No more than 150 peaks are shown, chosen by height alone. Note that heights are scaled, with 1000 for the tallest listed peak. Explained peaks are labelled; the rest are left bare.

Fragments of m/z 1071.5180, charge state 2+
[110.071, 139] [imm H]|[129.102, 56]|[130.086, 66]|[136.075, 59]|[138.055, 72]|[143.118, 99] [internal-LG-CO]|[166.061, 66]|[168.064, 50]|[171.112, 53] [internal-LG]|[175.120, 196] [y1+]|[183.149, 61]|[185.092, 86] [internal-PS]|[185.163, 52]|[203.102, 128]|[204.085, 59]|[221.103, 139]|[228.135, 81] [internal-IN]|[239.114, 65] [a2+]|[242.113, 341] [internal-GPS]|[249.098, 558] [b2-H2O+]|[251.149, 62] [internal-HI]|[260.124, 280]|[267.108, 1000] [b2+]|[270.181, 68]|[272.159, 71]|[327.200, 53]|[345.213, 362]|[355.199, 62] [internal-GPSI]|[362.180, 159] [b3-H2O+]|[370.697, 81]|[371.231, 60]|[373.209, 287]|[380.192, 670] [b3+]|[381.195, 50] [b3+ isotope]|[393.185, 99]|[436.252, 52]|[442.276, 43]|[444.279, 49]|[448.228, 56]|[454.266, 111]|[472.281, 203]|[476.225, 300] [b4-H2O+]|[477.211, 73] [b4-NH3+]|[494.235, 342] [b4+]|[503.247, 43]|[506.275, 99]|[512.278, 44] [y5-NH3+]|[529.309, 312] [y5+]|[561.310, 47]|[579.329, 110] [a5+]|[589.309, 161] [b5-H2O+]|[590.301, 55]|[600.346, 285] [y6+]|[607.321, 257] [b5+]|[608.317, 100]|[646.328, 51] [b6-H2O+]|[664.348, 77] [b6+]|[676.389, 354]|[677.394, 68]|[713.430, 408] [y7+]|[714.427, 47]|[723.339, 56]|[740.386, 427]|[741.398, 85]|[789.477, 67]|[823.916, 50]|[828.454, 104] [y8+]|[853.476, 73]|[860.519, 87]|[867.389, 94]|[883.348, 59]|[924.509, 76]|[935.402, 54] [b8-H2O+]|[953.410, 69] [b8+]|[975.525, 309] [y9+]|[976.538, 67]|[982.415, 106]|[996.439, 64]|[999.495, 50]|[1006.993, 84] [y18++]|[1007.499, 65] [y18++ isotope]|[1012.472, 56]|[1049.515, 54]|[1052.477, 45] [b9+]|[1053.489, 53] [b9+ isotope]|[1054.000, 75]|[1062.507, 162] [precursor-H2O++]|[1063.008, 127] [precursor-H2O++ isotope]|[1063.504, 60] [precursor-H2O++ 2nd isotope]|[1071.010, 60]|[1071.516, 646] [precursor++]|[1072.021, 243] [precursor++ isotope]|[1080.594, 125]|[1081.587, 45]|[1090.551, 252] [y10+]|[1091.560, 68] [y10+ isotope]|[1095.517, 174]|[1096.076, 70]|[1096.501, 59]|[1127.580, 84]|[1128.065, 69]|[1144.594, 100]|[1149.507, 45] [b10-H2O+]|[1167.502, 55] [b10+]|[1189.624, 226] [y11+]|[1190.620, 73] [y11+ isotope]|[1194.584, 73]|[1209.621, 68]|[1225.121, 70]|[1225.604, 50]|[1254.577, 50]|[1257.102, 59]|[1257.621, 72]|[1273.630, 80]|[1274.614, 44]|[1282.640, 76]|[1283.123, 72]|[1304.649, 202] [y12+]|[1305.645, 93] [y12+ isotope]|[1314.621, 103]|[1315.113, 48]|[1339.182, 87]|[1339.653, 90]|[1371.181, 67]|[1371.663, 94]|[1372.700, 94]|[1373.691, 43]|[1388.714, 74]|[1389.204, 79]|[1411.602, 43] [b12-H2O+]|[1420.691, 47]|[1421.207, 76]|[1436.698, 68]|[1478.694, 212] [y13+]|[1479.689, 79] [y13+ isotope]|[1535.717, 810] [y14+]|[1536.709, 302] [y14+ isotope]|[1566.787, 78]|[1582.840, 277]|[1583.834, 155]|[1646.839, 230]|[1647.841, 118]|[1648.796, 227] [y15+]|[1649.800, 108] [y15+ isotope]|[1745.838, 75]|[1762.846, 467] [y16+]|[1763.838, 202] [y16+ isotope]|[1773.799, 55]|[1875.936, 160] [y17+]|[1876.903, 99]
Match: EHINLGC[+71.0371]DVDFDIAGPSIR
Match probability: 90%
Lower-ranked matches: none
Calculated mass: 2141.0212 Da
Matched intensity: 58%
Backbone bonds with an ion: 15 of 18
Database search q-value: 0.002
Protein: Non-selective voltage-gated ion channel VDAC1 (Vdac1, Q60932)
Measured neutral mass: 2141.021 Da
Order not fixed by the main ion series: G15-I18

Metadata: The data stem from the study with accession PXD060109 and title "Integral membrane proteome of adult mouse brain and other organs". The sample derives from Mus musculus. Sample details: genotype: wild type; material: skeletal muscle; extract: integral membrane fraction (carbonate-extracted); time: adult. Proteolysis was carried out with trypsin.